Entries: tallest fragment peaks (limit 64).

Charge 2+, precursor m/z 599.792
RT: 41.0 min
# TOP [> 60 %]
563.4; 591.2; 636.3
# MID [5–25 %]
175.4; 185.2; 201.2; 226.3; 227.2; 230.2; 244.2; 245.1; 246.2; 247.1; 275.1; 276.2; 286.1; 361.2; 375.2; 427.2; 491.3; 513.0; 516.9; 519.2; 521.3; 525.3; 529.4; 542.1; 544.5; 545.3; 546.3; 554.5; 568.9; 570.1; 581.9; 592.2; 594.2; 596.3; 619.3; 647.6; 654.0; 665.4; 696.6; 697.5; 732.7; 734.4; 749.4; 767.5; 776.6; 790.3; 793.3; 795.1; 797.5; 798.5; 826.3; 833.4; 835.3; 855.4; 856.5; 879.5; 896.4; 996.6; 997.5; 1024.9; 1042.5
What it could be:
  RYQDWFQR	confident
Modified residues: none
Explained intensity: 45%
Bond coverage: 5 of 7
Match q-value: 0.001
Taxon: Mus musculus
Fragment assignments: y1 = 175.4 | b7(2+) or y7-H2O(2+) = 513.0 | b4-NH3 = 546.3 | b4 = 563.4 | prec-H2O(2+) = 591.2 | y4-NH3 = 619.3 | y4 = 636.3 | y5-NH3 = 734.4 | b5 = 749.4 | b6 = 896.4 | a7 = 996.6 | y7 = 1042.5

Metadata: The sample originates from Mus musculus. The sample: material: oncogene-expressing (E1A, HRas G12V) mouse embryonic fibroblasts; genotype: Rnf144b knockdown (shRNA); medium: DMEM with 10% FBS. Proteolytic enzyme: trypsin. Mass spectrometer: Orbitrap Eclipse. Fragmentation method: HCD. Expect fragment mass errors of up to 0.5 m/z.